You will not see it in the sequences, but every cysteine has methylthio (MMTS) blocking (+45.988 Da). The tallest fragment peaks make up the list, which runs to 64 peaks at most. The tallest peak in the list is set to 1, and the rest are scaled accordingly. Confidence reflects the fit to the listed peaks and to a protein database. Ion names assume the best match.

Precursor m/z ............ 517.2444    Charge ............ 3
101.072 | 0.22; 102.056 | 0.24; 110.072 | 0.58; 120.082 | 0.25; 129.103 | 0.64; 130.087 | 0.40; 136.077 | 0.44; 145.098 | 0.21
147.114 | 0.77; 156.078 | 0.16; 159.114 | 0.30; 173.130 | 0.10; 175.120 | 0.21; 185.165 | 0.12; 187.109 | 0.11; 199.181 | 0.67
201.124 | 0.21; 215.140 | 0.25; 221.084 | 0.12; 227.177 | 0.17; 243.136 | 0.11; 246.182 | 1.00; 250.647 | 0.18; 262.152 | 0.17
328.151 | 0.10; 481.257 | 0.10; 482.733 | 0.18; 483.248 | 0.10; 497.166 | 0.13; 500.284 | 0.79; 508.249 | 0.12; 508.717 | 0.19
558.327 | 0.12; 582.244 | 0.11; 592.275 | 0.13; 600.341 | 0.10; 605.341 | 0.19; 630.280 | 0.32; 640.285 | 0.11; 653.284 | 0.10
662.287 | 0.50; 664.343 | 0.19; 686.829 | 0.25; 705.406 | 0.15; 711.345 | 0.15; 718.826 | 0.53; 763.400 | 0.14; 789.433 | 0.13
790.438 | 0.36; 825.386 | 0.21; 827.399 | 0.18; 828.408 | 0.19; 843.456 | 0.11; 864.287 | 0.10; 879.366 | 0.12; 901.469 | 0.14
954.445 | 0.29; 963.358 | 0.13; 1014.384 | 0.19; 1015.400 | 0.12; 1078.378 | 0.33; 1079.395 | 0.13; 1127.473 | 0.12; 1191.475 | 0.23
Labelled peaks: {"y1": 147.114, "y2": 246.182, "y6": 664.343, "y7": 827.399, "y8 2+": 482.733, "y11 2+": 662.287, "y12 2+": 718.826, "b2": 227.177, "y1-H2O": 129.103, "y1-NH3": 130.087, "y6-CH4SO": 600.341, "y7-CH4SO": 763.400, "y11-CH4SO 2+": 630.280, "y11-H2O 2+": 653.284, "y12-CH4SO 2+": 686.829, "a2": 199.181, "internal DEDH": 497.166, "immonium E": 102.056, "immonium H": 110.072, "immonium Y": 136.077, "y7 M+1": 828.408}
Likeliest peptide: ILDEDHYGM(ox)VDVK 99%
Monoisotopic mass: 1548.7130 Da | Bond coverage: 7 of 12 | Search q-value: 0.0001 | Protein: Lon protease homolog, mitochondrial (PIM1, P36775) | Observed mass: 1548.711 Da | Residues the ladder does not order: D3-D5, G8-D11

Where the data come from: Species sampled: Saccharomyces cerevisiae. Percoll-gradient purified mitochondria from YPGlyA-grown cells, guanidine lysis, acetone precipitation, tryptic digestion; Evosep One with Orbitrap Exploris 480, DDA positive mode; searches include phosphoadenosine (HKSTY) and phosphorylation variable modifications. Conditions of this sample: material: mitochondria; method: Orbitrap Exploris 480, DDA positive mode. The enzyme used for digestion was trypsin.